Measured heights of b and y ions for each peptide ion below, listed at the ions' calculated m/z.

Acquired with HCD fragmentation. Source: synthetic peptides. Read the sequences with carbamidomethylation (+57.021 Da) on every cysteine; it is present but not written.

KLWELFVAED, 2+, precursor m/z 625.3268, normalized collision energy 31
134.045 43 y1
242.186 5 b2
263.087 38 y2
334.124 32 y3
409.234 9 b6^2
428.266 8 b3
433.193 8 y4
458.768 8 b7^2
494.287 3 b8^2
557.308 12 b4
580.261 5 y5
670.392 40 b5
693.345 8 y6
817.461 97 b6
916.529 100 b7
987.566 75 b8
1116.609 6 b9

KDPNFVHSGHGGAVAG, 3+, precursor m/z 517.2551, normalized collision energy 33
147.076 39 y2
244.129 16 b2
246.145 3 y3
419.714 2 b7^2
425.202 1 y10^2
455.225 3 b4
463.230 2 b8^2
560.270 6 b10^2
602.293 8 b5
617.292 26 b12^2
625.305 1 y8
652.810 100 b13^2
653.818 24 y14^2
701.362 4 b6
702.344 20 b14^2
711.331 2 y15^2
712.337 3 y9
737.863 1 b15^2
838.421 2 b7
849.396 3 y10

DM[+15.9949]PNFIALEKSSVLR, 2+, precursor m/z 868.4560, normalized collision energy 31
175.119 13 y1
263.070 21 b2
288.203 2 y2
387.271 2 y3
474.165 6 b4
474.303 4 y4
561.336 11 y5
621.234 13 b5
631.877 5 y11^2
688.898 3 y12^2
689.430 19 y6
734.318 5 b6
737.425 100 y13^2
805.355 2 b7
810.943 7 y14^2
818.473 25 y7
931.557 26 y8
1002.594 64 y9
1115.678 35 y10
1262.747 13 y11
1376.790 5 y12
1473.842 19 y13

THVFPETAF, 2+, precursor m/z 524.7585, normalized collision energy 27
166.086 100 y1
237.123 34 y2
239.114 11 b2
291.655 3 b5^2
338.182 26 b3
356.177 4 b6^2
406.701 12 b7^2
442.219 3 b8^2
485.251 46 b4
564.266 8 y5
711.346 29 b6
812.394 33 b7
883.431 49 b8

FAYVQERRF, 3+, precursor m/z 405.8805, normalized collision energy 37
166.086 6 y1
219.113 13 b2
239.648 36 y3^2
304.169 3 y4^2
322.187 15 y2
368.198 9 y5^2
417.733 36 y6^2
478.288 10 y3
499.264 83 y7^2
525.778 2 b8^2
534.783 100 y8^2
607.331 2 y4
735.390 5 y5
834.458 4 y6

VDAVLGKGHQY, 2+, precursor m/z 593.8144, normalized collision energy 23
182.081 20 y1
215.103 20 b2
286.140 50 b3
310.140 30 y2
385.208 40 b4
451.248 20 y8^2
486.767 70 y9^2
498.292 20 b5
503.277 100 b10^2
504.220 10 y4
544.280 20 y10^2
689.337 80 y6
802.421 90 y7
877.489 40 b9
901.489 10 y8

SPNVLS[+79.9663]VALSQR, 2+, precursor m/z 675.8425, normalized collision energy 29
175.119 14 y1
185.092 37 b2
299.135 45 b3
303.178 8 y2
390.210 65 y3
398.203 100 b4
503.294 41 y4
511.287 34 b5
574.331 88 y5
632.326 35 y11^2
673.399 38 y6
840.398 79 y7
953.482 50 y8
1052.550 27 y9
1166.593 23 y10

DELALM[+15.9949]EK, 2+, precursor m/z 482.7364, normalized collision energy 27
147.113 2 y1
245.077 100 b2
276.155 4 y2
358.161 21 b3
360.702 15 y6^2
423.191 19 y3
429.198 8 b4
536.275 46 y4
607.312 93 y5
720.396 91 y6